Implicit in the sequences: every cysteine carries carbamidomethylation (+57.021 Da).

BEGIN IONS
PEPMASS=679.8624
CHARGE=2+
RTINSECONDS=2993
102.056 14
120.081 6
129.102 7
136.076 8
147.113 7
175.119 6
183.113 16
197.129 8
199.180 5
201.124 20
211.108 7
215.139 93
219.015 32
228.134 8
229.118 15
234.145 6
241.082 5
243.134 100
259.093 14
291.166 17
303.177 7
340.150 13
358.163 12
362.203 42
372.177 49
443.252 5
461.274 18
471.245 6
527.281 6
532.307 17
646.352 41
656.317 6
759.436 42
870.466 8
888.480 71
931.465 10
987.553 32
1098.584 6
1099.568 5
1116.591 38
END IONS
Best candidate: LEEVELNAVAGSK (0.99)
Molecular formula: C58H99N15O22
Calculated mass: 1357.7089 Da
Precursor mass error: +1.0 ppm
Explained intensity: 87%
Taxon: Drosophila melanogaster
Neutral mass: 1357.710 Da
Order not shown by the fragments: L1-E2
Peak annotations: 102.056 (immonium E), 129.102 (y1-H2O), 147.113 (y1), 201.124 (int EV-CO), 211.108 (int EV-H2O), 215.139 (a2), 228.134 (int LN), 229.118 (int EV), 234.145 (y2), 241.082 (int EE-H2O), 243.134 (b2), 259.093 (int EE), 291.166 (y3), 340.150 (int EEV-H2O), 358.163 (int EEV), 362.203 (y4), 372.177 (b3), 443.252 (a4), 461.274 (y5), 471.245 (b4), 532.307 (y6), 646.352 (y7), 759.436 (y8), 870.466 (y9-H2O), 888.480 (y9), 987.553 (y10), 1098.584 (y11-H2O), 1099.568 (y11-NH3), 1116.591 (y11)

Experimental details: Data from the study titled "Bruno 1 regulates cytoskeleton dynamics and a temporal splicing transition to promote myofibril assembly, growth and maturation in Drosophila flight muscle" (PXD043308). The sample comes from Drosophila melanogaster. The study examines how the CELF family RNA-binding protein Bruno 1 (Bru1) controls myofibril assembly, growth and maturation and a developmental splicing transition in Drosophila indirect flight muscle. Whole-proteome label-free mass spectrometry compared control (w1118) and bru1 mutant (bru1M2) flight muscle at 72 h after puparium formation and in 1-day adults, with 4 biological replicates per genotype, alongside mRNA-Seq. Conditions of this sample: material: flight muscle. Protease: trypsin. Fragment spectra were generated by HCD and measured on Q Exactive HF.